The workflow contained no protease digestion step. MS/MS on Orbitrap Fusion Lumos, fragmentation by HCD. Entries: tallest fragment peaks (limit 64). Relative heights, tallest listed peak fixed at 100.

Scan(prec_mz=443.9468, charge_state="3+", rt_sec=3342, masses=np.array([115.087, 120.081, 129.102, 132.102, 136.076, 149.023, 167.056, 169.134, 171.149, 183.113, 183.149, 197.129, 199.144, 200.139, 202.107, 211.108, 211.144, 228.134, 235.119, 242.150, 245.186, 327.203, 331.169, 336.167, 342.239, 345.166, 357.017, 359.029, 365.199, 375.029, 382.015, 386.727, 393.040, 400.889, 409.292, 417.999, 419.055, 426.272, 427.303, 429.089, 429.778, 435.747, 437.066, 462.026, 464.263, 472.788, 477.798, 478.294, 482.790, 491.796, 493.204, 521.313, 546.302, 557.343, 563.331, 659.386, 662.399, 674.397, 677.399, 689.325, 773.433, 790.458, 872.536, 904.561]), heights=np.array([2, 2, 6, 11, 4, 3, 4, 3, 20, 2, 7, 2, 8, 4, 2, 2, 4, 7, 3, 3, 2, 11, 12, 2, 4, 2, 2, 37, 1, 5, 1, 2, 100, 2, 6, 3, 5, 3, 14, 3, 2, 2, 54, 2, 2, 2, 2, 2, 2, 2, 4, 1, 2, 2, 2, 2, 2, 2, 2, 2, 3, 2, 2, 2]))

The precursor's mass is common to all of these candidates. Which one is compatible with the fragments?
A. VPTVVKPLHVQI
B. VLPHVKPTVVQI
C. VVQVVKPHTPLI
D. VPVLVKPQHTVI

The peptide is VVQVVKPHTPLI (C). Per candidate, the matched b and y ions number 2 for A, 2 for B, 8 for C and 2 for D.

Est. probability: 0.99
What each peak is:
- y1+, 132.10
- y2+, 245.19
- y3+, 342.24
- y6+, 677.40
- y8+, 904.56
- b2+, 199.14
- b3+, 327.20
- b4+, 426.27
- y6-H2O+, 659.39
- y10-H2O++, 557.34
- a2+, 171.15